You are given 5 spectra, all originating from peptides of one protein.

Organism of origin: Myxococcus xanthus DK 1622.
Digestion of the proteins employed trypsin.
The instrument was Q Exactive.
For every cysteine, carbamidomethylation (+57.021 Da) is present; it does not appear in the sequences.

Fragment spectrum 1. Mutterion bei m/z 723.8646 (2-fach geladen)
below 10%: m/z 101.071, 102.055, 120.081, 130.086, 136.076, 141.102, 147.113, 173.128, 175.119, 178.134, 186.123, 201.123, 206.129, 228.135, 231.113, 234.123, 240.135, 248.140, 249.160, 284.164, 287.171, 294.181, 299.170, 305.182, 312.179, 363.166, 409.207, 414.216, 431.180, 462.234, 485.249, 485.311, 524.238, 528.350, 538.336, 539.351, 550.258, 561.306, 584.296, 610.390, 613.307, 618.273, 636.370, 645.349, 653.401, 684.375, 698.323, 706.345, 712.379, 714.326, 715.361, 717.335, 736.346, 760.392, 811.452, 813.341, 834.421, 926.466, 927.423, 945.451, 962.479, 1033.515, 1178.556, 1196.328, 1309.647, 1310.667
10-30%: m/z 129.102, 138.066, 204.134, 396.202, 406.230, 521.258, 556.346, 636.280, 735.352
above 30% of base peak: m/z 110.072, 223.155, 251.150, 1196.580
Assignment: HIYAQVVDDTTGK, 0.99
What each peak is:
a2 223.155
b2 251.150
immonium H 110.072
y11 1196.580
y6 636.280
y5 521.258
b3-H2O 396.202
y4 406.230
y7 735.352
y2 204.134
y1-H2O 129.102
y10 1033.515
y8 834.421
y3 305.182
b6 712.379
y1 147.113
b3 414.216
b7 811.452
b5 613.307
internal YAQ 363.166
b4 485.249
internal YAQV 462.234
y9-NH3 945.451
immonium Q 101.071
y2-H2O 186.123
y9 962.479
y7-H2O 717.335
y1-NH3 130.086
internal AQV 299.170
b8 926.466
internal VDDT 431.180
y11-H2O 1178.556
immonium Y 136.076
y6-H2O 618.273
y3-H2O 287.171
internal QV 228.135

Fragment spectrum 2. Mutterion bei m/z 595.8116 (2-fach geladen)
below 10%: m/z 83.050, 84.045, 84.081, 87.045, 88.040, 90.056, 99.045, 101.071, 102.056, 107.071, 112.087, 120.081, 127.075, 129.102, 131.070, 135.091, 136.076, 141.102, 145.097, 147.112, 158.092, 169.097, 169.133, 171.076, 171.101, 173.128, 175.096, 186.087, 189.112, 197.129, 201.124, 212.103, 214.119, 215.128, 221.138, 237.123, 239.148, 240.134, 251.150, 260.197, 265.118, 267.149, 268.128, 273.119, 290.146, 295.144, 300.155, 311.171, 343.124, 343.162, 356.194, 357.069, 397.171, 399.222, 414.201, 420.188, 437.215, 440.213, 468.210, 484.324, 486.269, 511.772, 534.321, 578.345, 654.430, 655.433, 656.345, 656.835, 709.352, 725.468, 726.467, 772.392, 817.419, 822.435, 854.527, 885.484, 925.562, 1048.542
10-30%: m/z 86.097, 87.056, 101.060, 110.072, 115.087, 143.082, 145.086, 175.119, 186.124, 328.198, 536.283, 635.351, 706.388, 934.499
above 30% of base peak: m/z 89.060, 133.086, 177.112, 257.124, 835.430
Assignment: AANVEAVVFDR, 0.99
What each peak is:
y7 835.430
b3 257.124
y6 706.388
y1 175.119
immonium N 87.056
b2 143.082
y4 536.283
y5 635.351
a2 115.087
y8 934.499
a4 328.198
immonium F 120.081
y3 437.215
y9 1048.542
b4 356.194
y7-H2O 817.419
immonium E-H2O 84.045
y1-NH3 158.092
b5-NH3 468.210
y2 290.146
internal NVE 343.162
y3-NH3 420.188
internal VEA 300.155
immonium D 88.040
immonium E 102.056
internal ANVE 414.201
y2-NH3 273.119
immonium R-NH3 112.087
internal VEAV 399.222

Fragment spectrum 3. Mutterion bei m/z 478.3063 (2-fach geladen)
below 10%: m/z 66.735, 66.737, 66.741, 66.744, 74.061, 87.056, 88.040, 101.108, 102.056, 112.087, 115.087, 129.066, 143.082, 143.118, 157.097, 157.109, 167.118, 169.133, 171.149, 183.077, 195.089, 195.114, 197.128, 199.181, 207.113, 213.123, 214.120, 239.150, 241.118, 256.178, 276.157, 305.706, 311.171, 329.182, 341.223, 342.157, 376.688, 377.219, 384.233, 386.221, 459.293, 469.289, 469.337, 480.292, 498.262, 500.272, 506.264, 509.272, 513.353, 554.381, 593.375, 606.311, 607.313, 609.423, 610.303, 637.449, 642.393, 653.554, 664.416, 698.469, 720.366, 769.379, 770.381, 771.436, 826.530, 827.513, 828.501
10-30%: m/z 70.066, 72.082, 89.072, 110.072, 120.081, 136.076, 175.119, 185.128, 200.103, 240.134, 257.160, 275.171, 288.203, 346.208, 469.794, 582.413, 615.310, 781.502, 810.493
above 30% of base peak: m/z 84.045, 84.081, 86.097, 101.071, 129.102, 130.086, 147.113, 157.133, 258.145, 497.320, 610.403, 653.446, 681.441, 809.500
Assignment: RVGALIAQK, 0.99
What each peak is:
immonium L/I 86.097
y1-H2O 129.102
y1 147.113
b7 681.441
b6 610.403
y2-NH3 258.145
immonium Q 101.071
immonium K-NH3 84.081
y1-NH3 130.086
b5 497.320
internal AL-CO 157.133
a7 653.446
immonium Q-NH3 84.045
b8 809.500
a6 582.413
immonium V 72.082
p-NH3^2 469.794
y2-H2O 257.160
y3 346.208
internal AQ 200.103
a8 781.502
internal AL 185.128
y2 275.171
b2-NH3 239.150
b7^2 341.223
immonium K 101.108
b4 384.233
immonium R-NH3 112.087
b7-NH3 664.416
b6^2 305.706
internal GA 129.066
y3-NH3 329.182
b6-NH3 593.375
y4 459.293
b2 256.178
b5-NH3 480.292
internal VG 157.097

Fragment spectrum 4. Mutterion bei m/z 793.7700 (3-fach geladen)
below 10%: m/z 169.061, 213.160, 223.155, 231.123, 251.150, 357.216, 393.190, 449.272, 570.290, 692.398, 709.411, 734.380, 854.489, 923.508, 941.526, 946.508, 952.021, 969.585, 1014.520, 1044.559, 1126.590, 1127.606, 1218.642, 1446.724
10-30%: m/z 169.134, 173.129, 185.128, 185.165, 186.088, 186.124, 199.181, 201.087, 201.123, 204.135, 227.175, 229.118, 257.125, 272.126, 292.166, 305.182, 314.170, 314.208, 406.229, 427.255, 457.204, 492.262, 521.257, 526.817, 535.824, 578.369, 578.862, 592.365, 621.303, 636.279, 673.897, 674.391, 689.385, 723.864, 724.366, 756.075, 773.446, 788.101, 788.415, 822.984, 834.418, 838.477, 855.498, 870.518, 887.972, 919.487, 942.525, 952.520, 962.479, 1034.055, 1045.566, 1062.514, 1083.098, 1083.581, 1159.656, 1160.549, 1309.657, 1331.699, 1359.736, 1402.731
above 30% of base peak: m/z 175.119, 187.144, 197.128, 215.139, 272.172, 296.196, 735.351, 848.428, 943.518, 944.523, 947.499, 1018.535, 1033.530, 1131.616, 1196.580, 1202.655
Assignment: LTVYKSLKHIYAQVVDDTTGK, 0.99
What each peak is:
y10 1033.530
y11 1196.580
b3-H2O 296.196
y7 735.351
y17-NH3^2 943.518
b2-H2O 197.128
b2 215.139
a2 187.144
b9-H2O^2 526.817
b10^2 592.365
y8 834.418
y4 406.229
y2 204.135
y6 636.279
y9 962.479
y5 521.257
y16^2 887.972
y12 1309.657
y19^2 1083.098
y3 305.182
y17^2 M+1 952.520
b13^2 773.446
b6-H2O 674.391
b9^2 535.824
internal VVD 314.170
b14^2 822.984
p-NH3^3 788.101
y13^2 M+1 724.366
b3 314.208
y20^3 756.075
b11^2 673.897
y2-H2O 186.124
y13^2 723.864
y13 1446.724
b12^2 709.411
b6 692.398
y17^2 952.021
Probably co-isolated: GQAEAIAVNLEVMSR (2+, m/z 794.41): y1 175.119, b2 186.088, b3 257.125, y3 393.190, b5 457.204, y4 492.262, b6 570.290, y5 621.303, y7 848.428, y8 947.499, y9 1018.535, y10 1131.616, y11 1202.655, y12 1331.699, y13 1402.731

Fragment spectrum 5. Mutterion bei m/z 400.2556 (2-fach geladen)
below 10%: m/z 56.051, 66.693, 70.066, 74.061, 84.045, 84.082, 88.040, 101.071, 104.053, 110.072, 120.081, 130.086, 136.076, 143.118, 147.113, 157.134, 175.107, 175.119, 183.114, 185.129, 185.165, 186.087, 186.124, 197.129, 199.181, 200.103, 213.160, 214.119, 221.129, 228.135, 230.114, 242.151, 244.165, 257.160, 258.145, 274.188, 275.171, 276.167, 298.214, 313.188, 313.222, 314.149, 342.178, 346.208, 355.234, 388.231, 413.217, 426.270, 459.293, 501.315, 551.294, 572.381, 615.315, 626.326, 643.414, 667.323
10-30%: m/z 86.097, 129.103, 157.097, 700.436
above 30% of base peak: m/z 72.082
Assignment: VGALIAQK, 0.99
What each peak is:
immonium V 72.082
immonium L/I 86.097
b2 157.097
y7 700.436
a2 129.103
y3 346.208
y4 459.293
internal GAL 242.151
b3 228.135
immonium Q 101.071
immonium K-NH3 84.082
y1 147.113
y2-NH3 258.145
y2 275.171
y5 572.381
y6 643.414
immonium Q-NH3 84.045
y2-H2O 257.160
internal IAQ 313.188
internal AL-CO 157.134
internal GALI 355.234
internal AQ 200.103
y1-NH3 130.086
internal AL 185.129
internal ALI 298.214
internal LIAQ 426.270

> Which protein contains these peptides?
Large ribosomal subunit protein uL18 (rplR, Q1D759).

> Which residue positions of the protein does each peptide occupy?
LTVYKSLKHIYAQVVDDTTGK (28-48), HIYAQVVDDTTGK (36-48), RVGALIAQK (74-82), VGALIAQK (75-82), AANVEAVVFDR (85-95).

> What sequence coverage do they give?
Coverage = 41/118 residues = 35%.